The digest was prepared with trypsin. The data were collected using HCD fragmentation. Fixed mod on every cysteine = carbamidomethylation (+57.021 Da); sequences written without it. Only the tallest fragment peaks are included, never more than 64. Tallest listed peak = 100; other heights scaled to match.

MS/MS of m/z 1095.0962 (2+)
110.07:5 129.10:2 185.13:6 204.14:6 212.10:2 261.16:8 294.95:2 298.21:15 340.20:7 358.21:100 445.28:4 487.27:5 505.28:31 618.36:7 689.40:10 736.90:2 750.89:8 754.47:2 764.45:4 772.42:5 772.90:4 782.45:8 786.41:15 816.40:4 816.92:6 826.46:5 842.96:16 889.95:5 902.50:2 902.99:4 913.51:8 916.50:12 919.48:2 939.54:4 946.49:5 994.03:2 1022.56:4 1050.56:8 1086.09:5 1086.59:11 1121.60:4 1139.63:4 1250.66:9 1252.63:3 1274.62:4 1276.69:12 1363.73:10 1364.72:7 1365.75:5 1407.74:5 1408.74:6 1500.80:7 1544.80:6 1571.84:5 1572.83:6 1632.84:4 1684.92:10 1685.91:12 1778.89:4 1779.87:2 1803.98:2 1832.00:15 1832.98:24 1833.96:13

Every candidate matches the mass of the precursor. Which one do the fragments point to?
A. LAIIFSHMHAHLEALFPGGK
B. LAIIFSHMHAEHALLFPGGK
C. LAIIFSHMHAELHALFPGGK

LAIIFSHMHAELHALFPGGK, choice C. Matches (b and y ions) = 29 for A, 27 for B and 32 for C.

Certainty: confident
Explained peaks: 110.07 -> immonium H | 129.10 -> y(1)-H2O | 185.13 -> b(2) | 204.14 -> y(2) | 212.10 -> internal PGG | 261.16 -> y(3) | 298.21 -> b(3) | 340.20 -> y(4)-H2O | 358.21 -> y(4) | 445.28 -> internal AIIF | 505.28 -> y(5) | 618.36 -> y(6) | 689.40 -> y(7) | 750.89 -> b(13)++ | 764.45 -> b(7)-H2O | 772.90 -> y(14)++ | 782.45 -> b(7) | 786.41 -> b(14)++ | 816.40 -> y(15)++ | 826.46 -> y(8) | 842.96 -> b(15)++ | 889.95 -> y(16)++ | 913.51 -> b(8) | 916.50 -> b(16)++ | 939.54 -> y(9) | 946.49 -> y(17)++ | 994.03 -> y(18)-H2O++ | 1050.56 -> b(9) | 1086.09 -> parent-H2O++ | 1086.59 -> parent-NH3++ | 1121.60 -> b(10) | 1139.63 -> y(11) | 1250.66 -> b(11) | 1276.69 -> y(12) | 1363.73 -> b(12) | 1407.74 -> y(13) | 1408.74 -> y(13) isotope | 1500.80 -> b(13) | 1544.80 -> y(14) | 1571.84 -> b(14) | 1572.83 -> b(14) isotope | 1684.92 -> b(15) | 1685.91 -> b(15) isotope | 1778.89 -> y(16) | 1803.98 -> a(16) | 1832.00 -> b(16)